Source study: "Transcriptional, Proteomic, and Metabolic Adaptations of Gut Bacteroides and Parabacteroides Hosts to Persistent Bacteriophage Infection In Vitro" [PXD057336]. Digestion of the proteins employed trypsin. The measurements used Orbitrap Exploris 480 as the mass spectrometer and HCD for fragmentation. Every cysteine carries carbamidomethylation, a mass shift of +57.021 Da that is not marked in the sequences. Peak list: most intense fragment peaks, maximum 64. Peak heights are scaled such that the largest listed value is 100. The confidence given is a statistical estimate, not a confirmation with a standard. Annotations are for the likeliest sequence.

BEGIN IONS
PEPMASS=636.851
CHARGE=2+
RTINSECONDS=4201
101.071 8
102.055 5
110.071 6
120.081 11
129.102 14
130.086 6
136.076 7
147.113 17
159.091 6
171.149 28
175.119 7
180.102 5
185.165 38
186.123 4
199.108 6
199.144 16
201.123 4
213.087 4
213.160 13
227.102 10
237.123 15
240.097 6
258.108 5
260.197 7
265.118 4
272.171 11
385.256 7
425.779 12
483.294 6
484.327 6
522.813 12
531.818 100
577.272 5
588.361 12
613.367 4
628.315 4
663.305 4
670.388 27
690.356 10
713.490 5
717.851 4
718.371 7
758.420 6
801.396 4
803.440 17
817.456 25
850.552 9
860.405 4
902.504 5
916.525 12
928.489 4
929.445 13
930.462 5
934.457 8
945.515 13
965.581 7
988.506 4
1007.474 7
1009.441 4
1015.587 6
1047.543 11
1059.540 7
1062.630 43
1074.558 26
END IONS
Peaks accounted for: immonium Q at 101.071; immonium E at 102.055; immonium F at 120.081; a2 at 171.149; y1 at 175.119; b2 at 199.144; y2 at 272.171; y3 at 385.256; y4 at 484.327; y5 at 613.367; y6 at 670.388; y7 at 817.456; y8-NH3 at 928.489; y8 at 945.515; y9 at 1074.558
Ranking:
1. VVEQFGEVLPR (almost certain, 99%)
Mods: none
Elemental formula: C58H93N15O17
Calculated mass: 1271.6874 Da
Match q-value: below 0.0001
Neutral mass: 1271.687 Da
Residues the ladder does not order: none